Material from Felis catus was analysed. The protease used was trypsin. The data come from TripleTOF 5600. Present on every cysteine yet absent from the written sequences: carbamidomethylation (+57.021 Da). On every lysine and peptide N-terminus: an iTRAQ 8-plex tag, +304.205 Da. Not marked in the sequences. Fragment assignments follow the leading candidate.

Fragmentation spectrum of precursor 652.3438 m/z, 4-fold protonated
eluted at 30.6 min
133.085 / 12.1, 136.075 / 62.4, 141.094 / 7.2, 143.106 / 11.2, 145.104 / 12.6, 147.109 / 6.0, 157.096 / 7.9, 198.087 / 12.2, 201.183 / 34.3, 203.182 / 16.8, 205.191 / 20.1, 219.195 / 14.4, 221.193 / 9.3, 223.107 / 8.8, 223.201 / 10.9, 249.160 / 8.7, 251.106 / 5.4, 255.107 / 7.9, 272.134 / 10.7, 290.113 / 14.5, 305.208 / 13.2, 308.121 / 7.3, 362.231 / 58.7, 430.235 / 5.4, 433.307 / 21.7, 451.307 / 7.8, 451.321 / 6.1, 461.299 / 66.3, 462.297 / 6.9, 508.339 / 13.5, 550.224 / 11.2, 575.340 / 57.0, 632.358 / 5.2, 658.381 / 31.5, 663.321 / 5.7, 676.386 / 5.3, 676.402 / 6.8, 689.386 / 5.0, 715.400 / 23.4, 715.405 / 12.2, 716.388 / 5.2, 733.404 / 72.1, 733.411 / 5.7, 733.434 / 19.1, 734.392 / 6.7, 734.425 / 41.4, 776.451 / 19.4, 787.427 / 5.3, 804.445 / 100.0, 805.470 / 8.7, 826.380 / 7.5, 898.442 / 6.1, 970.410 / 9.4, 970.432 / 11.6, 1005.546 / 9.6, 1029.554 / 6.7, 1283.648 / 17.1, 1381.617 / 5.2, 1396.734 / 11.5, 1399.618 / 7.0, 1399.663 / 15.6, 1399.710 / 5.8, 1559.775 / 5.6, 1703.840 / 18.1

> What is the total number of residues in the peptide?
Residue count: 19.

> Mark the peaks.
Imm-Y: 136.075
int(VG): 157.096
int(DR): 272.134
int(GSY-H2O): 290.113
intact tag: 305.208
int(GSY): 308.121
b1: 362.231
a2: 433.307
y1: 451.321
b2: 461.299
y2: 508.339
int(YDRD): 550.224
b3: 575.340
b4-H2O: 658.381
b4: 676.386
b5-H2O: 715.405
b5-NH3: 716.388
b5: 733.411
y4: 734.425
a6: 776.451
b6-NH3: 787.427
b6: 804.445
y6: 1005.546
b9-H2O: 1029.554
y8: 1283.648
y9: 1396.734
y10: 1559.775
y12: 1703.840

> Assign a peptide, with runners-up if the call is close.
GVNTGAVGSYIYDRDPEGK
Estimated confidence: very high
Other candidates: none close

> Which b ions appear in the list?
b1, b2, b3, b4, b5 and b6.

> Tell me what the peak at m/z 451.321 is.
The peak at m/z 451.321 is y1: the last residue (K), charge 1+.

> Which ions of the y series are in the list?
y1, y2, y4, y6, y8, y9, y10 and y12.

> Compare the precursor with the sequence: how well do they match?
Calc. m/z 652.3472, error -5.2 ppm.